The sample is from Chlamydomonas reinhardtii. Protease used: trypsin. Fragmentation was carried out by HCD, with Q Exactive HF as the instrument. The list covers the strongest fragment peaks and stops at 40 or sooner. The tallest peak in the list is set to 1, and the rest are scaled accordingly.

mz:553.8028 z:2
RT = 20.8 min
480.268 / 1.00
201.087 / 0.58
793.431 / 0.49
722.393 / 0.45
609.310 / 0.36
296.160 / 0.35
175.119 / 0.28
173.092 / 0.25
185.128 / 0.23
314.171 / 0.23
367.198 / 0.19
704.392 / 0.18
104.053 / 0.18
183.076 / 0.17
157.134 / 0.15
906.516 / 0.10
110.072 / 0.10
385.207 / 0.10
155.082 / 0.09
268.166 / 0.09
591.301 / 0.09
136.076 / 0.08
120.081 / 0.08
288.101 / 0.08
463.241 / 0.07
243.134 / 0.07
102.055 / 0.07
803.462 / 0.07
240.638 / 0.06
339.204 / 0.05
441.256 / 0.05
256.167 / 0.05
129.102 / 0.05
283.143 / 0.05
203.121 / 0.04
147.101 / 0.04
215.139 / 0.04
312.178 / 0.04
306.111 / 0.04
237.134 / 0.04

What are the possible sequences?
EALALEPAHR [0.99]

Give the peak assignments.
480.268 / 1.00 y4
201.087 / 0.58 b2
793.431 / 0.49 y7
722.393 / 0.45 y6
609.310 / 0.36 y5
296.160 / 0.35 b3-H2O
175.119 / 0.28 y1
173.092 / 0.25 a2
185.128 / 0.23 int(AL)
314.171 / 0.23 b3
367.198 / 0.19 b4-H2O
704.392 / 0.18 unknown
104.053 / 0.18 unknown
183.076 / 0.17 b2-H2O
157.134 / 0.15 int(AL-CO)
906.516 / 0.10 y8
110.072 / 0.10 imm H
385.207 / 0.10 b4
155.082 / 0.09 unknown
268.166 / 0.09 unknown
591.301 / 0.09 y5-H2O
136.076 / 0.08 unknown
120.081 / 0.08 unknown
288.101 / 0.08 unknown
463.241 / 0.07 y4-NH3
243.134 / 0.07 int(LE)
102.055 / 0.07 a1
803.462 / 0.07 unknown
240.638 / 0.06 unknown
339.204 / 0.05 unknown
441.256 / 0.05 unknown
256.167 / 0.05 int(ALA)
129.102 / 0.05 unknown
283.143 / 0.05 unknown
203.121 / 0.04 unknown
147.101 / 0.04 unknown
215.139 / 0.04 int(LE-CO)
312.178 / 0.04 y2
306.111 / 0.04 unknown
237.134 / 0.04 unknown